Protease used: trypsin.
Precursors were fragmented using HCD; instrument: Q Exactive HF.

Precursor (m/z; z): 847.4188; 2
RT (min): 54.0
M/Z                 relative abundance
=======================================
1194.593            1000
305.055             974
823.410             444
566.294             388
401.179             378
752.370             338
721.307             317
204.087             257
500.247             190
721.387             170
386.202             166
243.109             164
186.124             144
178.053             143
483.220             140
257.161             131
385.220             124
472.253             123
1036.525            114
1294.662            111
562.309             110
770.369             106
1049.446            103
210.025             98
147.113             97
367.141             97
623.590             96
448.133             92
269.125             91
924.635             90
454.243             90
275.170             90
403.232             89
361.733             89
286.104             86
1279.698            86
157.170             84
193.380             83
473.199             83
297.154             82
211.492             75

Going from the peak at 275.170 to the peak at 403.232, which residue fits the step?
Spacing 128.062 -> glutamine (Q), residue mass 128.059.

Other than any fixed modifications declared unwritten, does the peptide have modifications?
No, nothing to report.

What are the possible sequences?
ASQNVGTNVAWYQQK
Confidence: near certain, 99%

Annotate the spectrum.
y10	1194.59
y6	823.41
y4	566.29
b4	401.18
y5	752.37
b5	500.25
y3-NH3	386.20
int QN	243.11
b5-NH3	483.22
y2-H2O	257.16
y3-H2O	385.22
a5	472.25
y8	1036.53
y1	147.11
b3-H2O	269.13
y2	275.17
y3	403.23

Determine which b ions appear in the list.
b4 and b5.

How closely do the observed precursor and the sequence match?
A theoretical m/z of 847.4183 puts the error at +0.6 ppm.

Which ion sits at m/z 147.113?
Peak m/z 147.113 -> y1: the last residue (K), charge 1+.

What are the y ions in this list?
y1, y2, y3, y4, y5, y6, y8 and y10.